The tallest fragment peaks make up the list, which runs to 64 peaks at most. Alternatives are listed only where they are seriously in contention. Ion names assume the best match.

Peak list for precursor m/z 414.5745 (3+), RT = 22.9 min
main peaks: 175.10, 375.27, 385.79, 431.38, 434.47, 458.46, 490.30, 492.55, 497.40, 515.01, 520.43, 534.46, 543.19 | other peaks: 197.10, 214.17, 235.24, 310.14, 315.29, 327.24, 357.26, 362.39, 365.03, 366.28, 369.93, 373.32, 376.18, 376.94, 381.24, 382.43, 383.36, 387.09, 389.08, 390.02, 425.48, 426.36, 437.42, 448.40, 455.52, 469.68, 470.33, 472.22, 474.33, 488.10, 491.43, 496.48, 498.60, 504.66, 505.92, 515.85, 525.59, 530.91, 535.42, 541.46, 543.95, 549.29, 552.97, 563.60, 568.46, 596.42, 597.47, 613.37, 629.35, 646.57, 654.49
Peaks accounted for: [(175.10, "y1+ +R"), (375.27, "y3+ +AE"), (490.30, "y4+ +D"), (373.32, "y6++ +VR"), (458.46, "y8++ +VA"), (515.01, "y9++ +L"), (214.17, "b2+ +GR"), (327.24, "b3+ +L"), (426.36, "b4+ +V"), (497.40, "b5+ +A"), (596.42, "b6+ +V"), (376.94, "b7++ +R"), (434.47, "b8++ +D"), (534.46, "b10++ +AE"), (357.26, "y3-H2O+"), (629.35, "y5-NH3+"), (425.48, "b8-H2O++"), (376.18, "y3+ M+1"), (491.43, "y4+ M+1"), (597.47, "b6+ M+1")]
Best match: GRLVAVRDAER
Match confidence: almost certain
Modified residues: none
Molecular formula: C51H92N20O16
Intensity explained: 48%
Backbone bonds with an ion: 8 of 10

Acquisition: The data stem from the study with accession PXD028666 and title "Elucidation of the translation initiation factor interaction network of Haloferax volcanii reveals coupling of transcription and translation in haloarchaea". The specimen is from Haloferax volcanii. Conditions of this sample: material: cytoplasmic extract, nickel affinity eluate; extract: His6-tag co-affinity isolation, tryptic digest. Proteins were subjected to digestion with trypsin. Acquisition details: instrument LTQ Orbitrap Velos, fragmentation CID. Fragment m/z values are accurate only to about 0.5.